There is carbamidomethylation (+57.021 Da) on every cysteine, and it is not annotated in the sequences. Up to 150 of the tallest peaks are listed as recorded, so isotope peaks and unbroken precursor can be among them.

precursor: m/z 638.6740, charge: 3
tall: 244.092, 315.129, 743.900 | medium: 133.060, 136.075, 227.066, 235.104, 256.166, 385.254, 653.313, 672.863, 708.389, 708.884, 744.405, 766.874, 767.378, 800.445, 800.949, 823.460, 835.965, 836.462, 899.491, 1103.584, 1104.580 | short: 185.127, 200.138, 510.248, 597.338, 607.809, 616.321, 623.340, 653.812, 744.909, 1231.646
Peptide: DQALAALQGFGEKAEPLR 0.99
Error: -0.3 ppm
Bonds covered: 9 of 17
Protein: Farnesyl diphosphate synthase (ispA, Q88QG6)
Location: 267-284
Taxon: Pseudomonas putida
Observed mass: 1913.000 Da
Fragment assignments: 185.13 = AL internal; 200.14 = KA internal; 227.07 = b(2)-NH3+; 244.09 = b(2)+; 256.17 = ALA internal; 315.13 = b(3)+; 385.25 = y(3)+; 607.81 = y(11)-NH3++; 616.32 = y(11)++; 672.86 = y(12)++; 708.39 = y(13)++; 708.88 = y(13)++ isotope; 743.90 = y(14)++; 744.41 = y(14)++ isotope; 744.91 = y(14)++ 2nd isotope; 800.45 = y(15)++; 800.95 = y(15)++ isotope; 835.97 = y(16)++; 836.46 = y(16)++ isotope; 899.49 = y(8)+; 1103.58 = y(10)+; 1104.58 = y(10)+ isotope; 1231.65 = y(11)+

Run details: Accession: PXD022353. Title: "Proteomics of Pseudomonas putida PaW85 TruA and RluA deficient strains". Sample origin: Pseudomonas putida KT2440. Recorded for this sample: strain: PaW85 (KT2440 isogenic); material: whole cells; genotype: rluA deletion; medium: M9 glucose + casamino acids; time: mid-log phase. Protein cleavage by trypsin. Acquisition instrument: LTQ Orbitrap XL.